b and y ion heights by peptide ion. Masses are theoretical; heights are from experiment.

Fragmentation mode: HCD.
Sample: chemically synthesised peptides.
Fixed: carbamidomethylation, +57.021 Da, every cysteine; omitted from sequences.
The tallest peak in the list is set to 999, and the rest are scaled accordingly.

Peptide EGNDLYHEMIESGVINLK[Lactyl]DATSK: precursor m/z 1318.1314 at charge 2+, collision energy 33
406.2296 [999] (y4); 147.1128 [877] (y1); 829.3475 [865] (b7); 721.3727 [849] (y6);
521.2566 [799] (y5); 1433.7482 [743] (y13); 948.4996 [717] (y8); 234.1448 [651] (y2);
958.3901 [628] (b8); 335.1925 [604] (y3); 1061.5837 [599] (y9); 1089.4305 [554] (b9);
1202.5146 [485] (b10); 1304.7056 [439] (y12); 416.1412 [321] (b4)

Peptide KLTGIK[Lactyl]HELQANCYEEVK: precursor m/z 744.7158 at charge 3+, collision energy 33
490.2822 [999] (b8^2+); 246.1812 [726] (y2); 147.1128 [720] (y1); 425.7609 [548] (b7^2+);
610.8535 [407] (b10^2+); 242.1863 [376] (b2); 546.8242 [358] (b9^2+); 850.5145 [345] (b7);
1092.6411 [318] (b9); 667.3297 [300] (y5); 713.4556 [285] (b6); 703.3936 [262] (b12^2+);
504.2664 [212] (y4); 513.3395 [190] (b5); 375.2238 [179] (y3); 646.3721 [130] (b11^2+);
1291.7368 [103] (b11); 343.2340 [101] (b3); 1220.6997 [66] (b10)

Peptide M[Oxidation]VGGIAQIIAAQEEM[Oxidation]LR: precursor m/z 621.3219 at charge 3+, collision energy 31
175.1190 [999] (y1); 963.4564 [714] (y8); 786.4178 [696] (b8); 673.3338 [536] (b7);
564.2810 [295] (y4); 821.3822 [232] (y6); 247.1111 [220] (b2); 693.3236 [209] (y5);
892.4193 [180] (y7); 474.2381 [153] (b5); 482.2318 [130] (y8^2+); 545.2752 [118] (b6);
1189.6245 [75] (y10); 435.2384 [70] (y3); 304.1326 [59] (b3); 970.5390 [48] (b10);
446.7133 [37] (y7^2+); 1076.5405 [27] (y9); 288.2030 [23] (y2)

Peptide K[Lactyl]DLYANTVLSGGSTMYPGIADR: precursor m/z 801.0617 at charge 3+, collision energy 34
628.3413 [999] (y6); 791.4046 [450] (y7); 175.1190 [386] (y1); 361.1830 [223] (y3);
531.2885 [145] (y5); 290.1459 [85] (y2); 314.6743 [74] (y6^2+); 1056.5195 [53] (b20^2+);
977.4938 [47] (b8); 474.2671 [45] (y4)

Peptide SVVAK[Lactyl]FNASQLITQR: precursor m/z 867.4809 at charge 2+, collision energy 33
1177.6324 [999] (y10); 1030.5640 [615] (y9); 404.2252 [360] (y3); 845.4839 [321] (y7);
1377.7485 [318] (y11); 187.1077 [311] (b2); 1448.7856 [299] (y12); 286.1761 [272] (b3);
916.5211 [251] (y8); 517.3093 [138] (y4); 175.1190 [128] (y1); 630.3933 [113] (y5);
758.4519 [110] (y6); 357.2133 [102] (b4); 303.1775 [62] (y2); 1547.8540 [51] (y13);
557.3293 [48] (b5); 889.4778 [25] (b8); 704.3978 [12] (b6); 1217.6525 [10] (b11);
818.4407 [7] (b7); 1104.5684 [6] (b10); 689.3779 [4] (y11^2+)

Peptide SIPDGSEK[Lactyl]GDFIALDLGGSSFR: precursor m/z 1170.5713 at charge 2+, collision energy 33
1022.5266 [999] (y10); 723.3784 [853] (y7); 1454.7274 [764] (y14); 838.4053 [577] (y8);
951.4894 [411] (y9); 610.2944 [406] (y6); 1282.6790 [378] (y12); 1135.6106 [373] (y11);
1070.5133 [298] (y20^2+); 1654.8435 [270] (y15); 686.2991 [169] (b7); 1397.7059 [165] (y13);
553.2729 [131] (y5); 175.1190 [125] (y1); 201.1234 [94] (b2); 1783.8861 [61] (y16);
496.2514 [60] (y4); 1927.9396 [56] (y18); 409.2194 [54] (y3); 1870.9181 [50] (y17);
809.3857 [50] (b15^2+); 322.1874 [46] (y2); 470.2245 [35] (b5); 298.1761 [22] (b3)

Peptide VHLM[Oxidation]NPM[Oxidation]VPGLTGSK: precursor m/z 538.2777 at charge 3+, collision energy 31
659.3723 [999] (y7); 611.2970 [646] (b5); 147.1128 [596] (y1); 330.1898 [466] (y7^2+);
354.6785 [208] (b6^2+); 501.7681 [178] (y10^2+); 855.3851 [117] (b7); 758.4407 [117] (y8);
291.1663 [113] (y3); 237.1346 [110] (b2); 497.2541 [98] (b4); 234.1448 [73] (y2);
562.3195 [71] (y6); 428.1962 [67] (b7^2+); 505.2980 [63] (y5); 350.2187 [30] (b3);
306.1521 [29] (b5^2+); 905.4761 [24] (y9); 757.3787 [19] (y14^2+); 1002.5289 [17] (y10);
558.7896 [17] (y11^2+); 954.4536 [16] (b8); 708.3497 [9] (b6); 477.7304 [6] (b8^2+);
453.2417 [5] (y9^2+)

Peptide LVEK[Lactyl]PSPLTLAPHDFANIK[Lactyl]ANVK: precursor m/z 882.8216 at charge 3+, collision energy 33
1425.7485 [999] (y12); 1053.0731 [716] (y19^2+); 213.1598 [506] (b2); 147.1128 [381] (y1);
961.0307 [333] (y17^2+); 1076.6099 [246] (y9); 1496.7856 [241] (y13); 1191.6368 [233] (y10);
1328.6957 [196] (y11); 360.2242 [149] (y3); 713.3779 [145] (y12^2+); 631.3774 [123] (y5);
748.8964 [117] (y13^2+); 1004.5468 [115] (y18^2+); 431.2613 [112] (y4); 855.9623 [106] (y15^2+);
542.3184 [102] (b4); 342.2024 [89] (b3)

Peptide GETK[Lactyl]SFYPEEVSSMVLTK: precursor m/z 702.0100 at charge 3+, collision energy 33
765.4175 [999] (y7); 864.4859 [413] (y8); 993.5285 [397] (y9); 361.2445 [329] (y3);
610.3156 [292] (y11^2+); 678.3855 [292] (y6); 248.1605 [276] (y2); 1122.5710 [257] (y10);
1219.6239 [249] (y11); 147.1128 [214] (y1); 460.3130 [195] (y4); 885.3989 [191] (b7);
591.3535 [135] (y5); 187.0713 [132] (b2); 722.3356 [114] (b6); 288.1190 [72] (b3);
488.2351 [56] (b4); 1240.5369 [52] (b10); 575.2672 [49] (b5); 691.8472 [41] (y12^2+);
1111.4943 [30] (b9); 1382.6871 [16] (y12); 1529.7556 [14] (y13); 670.3063 [12] (b11^2+);
556.2507 [11] (b9^2+); 808.8975 [10] (y14^2+)

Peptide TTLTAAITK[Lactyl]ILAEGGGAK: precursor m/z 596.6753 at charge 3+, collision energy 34
702.3781 [999] (y8); 589.2940 [917] (y7); 815.4622 [578] (y9); 389.2143 [430] (y5);
518.2569 [377] (y6); 203.1026 [175] (b2); 1116.6259 [147] (y11); 559.3086 [138] (b6);
1015.5782 [132] (y10); 332.1928 [100] (y4); 147.1128 [90] (y1); 672.3926 [85] (b7);
275.1714 [71] (y3); 218.1499 [54] (y2); 773.4404 [44] (b8); 1229.7100 [38] (y12);
417.2344 [38] (b4); 973.5565 [35] (b9); 316.1867 [33] (b3); 488.2715 [28] (b5);
351.6927 [23] (y8^2+); 508.2928 [19] (y10^2+); 138.0893 [8] (y3^2+)

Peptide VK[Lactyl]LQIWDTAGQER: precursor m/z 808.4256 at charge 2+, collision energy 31
300.1918 [999] (b2); 962.4326 [745] (y8); 1316.6593 [433] (y11); 1203.5753 [347] (y10);
1075.5167 [325] (y9); 413.2758 [300] (b3); 661.3264 [261] (y6); 776.3533 [243] (y7);
541.3344 [140] (b4); 175.1190 [119] (y1); 560.2787 [104] (y5); 489.2416 [81] (y4);
654.4185 [51] (b5); 304.1616 [47] (y2); 432.2201 [18] (y3); 602.2913 [9] (y10^2+);
658.8333 [8] (y11^2+); 955.5247 [6] (b7); 331.1668 [6] (y6^2+); 840.4978 [2] (b6)

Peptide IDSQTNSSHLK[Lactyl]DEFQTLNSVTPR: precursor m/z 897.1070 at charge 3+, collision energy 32
673.3628 [999] (y6); 887.4945 [814] (y8); 175.1190 [805] (y1); 272.1717 [707] (y2);
316.1503 [425] (b3); 786.4468 [393] (y7); 229.1183 [356] (b2); 559.3198 [340] (y5);
373.2194 [331] (y3); 1291.6641 [287] (y11); 764.3497 [175] (b13^2+); 833.3635 [159] (b8);
472.2878 [158] (y4); 746.3315 [155] (b7); 1123.5560 [136] (y19^2+); 1015.5531 [130] (y9);
1066.0005 [108] (b18^2+); 970.4225 [83] (b9); 1016.0107 [80] (y17^2+); 545.2566 [61] (b5);
803.9072 [58] (y13^2+); 280.1635 [45] (y5^2+); 337.1850 [44] (y6^2+); 1231.1013 [30] (y21^2+);
1527.6921 [29] (b13); 1406.6910 [17] (y12)

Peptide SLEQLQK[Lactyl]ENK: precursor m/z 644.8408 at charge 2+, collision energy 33
831.4570 [999] (y6); 1088.5582 [908] (y8); 201.1234 [889] (b2); 590.3144 [813] (y4);
718.3730 [672] (y5); 959.5156 [570] (y7); 330.1660 [519] (b3); 147.1128 [391] (y1);
261.1557 [360] (y2); 458.2245 [242] (b4); 390.1983 [235] (y3); 571.3086 [161] (b5);
699.3672 [94] (b6); 1142.5688 [89] (b9); 544.7828 [44] (y8^2+); 416.2322 [42] (y6^2+);
899.4833 [30] (b7); 359.6901 [23] (y5^2+); 1028.5259 [13] (b8)

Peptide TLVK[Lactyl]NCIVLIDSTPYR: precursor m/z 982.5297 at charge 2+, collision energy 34
1063.5782 [999] (y9); 623.3148 [891] (y5); 964.5098 [859] (y8); 215.1390 [817] (b2);
738.3417 [693] (y6); 851.4258 [495] (y7); 1176.6624 [455] (y10); 435.2350 [389] (y3);
175.1190 [314] (y1); 514.3235 [137] (b4); 628.3665 [135] (b5); 314.2074 [129] (b3);
536.2827 [84] (y4)